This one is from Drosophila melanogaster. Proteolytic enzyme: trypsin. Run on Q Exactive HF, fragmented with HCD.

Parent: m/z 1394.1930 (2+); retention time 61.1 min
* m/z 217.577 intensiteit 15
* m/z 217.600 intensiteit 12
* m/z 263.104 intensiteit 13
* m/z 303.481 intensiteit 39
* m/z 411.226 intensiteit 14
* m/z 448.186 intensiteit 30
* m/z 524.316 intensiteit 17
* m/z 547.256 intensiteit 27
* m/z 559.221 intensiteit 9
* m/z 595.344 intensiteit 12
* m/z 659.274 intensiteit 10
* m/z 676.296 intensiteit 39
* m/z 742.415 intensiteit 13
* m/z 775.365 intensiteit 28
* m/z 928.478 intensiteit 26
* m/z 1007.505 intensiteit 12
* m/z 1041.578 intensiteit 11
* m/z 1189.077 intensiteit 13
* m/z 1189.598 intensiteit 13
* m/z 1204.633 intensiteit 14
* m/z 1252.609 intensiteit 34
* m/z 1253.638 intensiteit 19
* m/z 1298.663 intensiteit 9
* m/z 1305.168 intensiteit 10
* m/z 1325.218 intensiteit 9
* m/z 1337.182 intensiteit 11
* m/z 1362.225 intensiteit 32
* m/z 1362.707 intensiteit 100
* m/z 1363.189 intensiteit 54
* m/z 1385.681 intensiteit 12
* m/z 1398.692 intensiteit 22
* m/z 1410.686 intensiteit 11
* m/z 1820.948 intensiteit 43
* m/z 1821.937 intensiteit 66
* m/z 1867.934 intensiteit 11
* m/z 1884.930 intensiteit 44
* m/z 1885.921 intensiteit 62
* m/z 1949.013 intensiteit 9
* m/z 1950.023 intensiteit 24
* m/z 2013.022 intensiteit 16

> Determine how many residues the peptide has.
Length: 24 residues.

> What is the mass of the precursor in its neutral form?
The value is 2786.371 Da, the product of (m/z − 1.00728) and 2.

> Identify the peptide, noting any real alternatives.
1. DFGQVEVKPEM(ox)IGHYLGEFALTYK (confidence 98%)

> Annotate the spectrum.
y16 13C	1885.921
y16	1884.930
b6	676.296
b4	448.186
b7	775.365
b5	547.256
y8	928.478
y12	1398.692
y4	524.316
y17	2013.022
y10	1204.633
y3	411.226
y6	742.415
b2	263.104
b21(2+)	1189.077
precursor-17(2+)	1385.681
y5	595.344
y9	1041.578
b6-17	659.274
y17-64	1949.013

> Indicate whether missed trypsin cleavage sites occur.
There are none.

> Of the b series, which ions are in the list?
b2, b4, b5, b6, b7 and b21.

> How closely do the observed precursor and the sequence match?
The calculated value is m/z 1394.1886, and the resulting error is +3.2 ppm.

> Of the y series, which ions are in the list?
y3, y4, y5, y6, y8, y9, y10, y12, y16 and y17.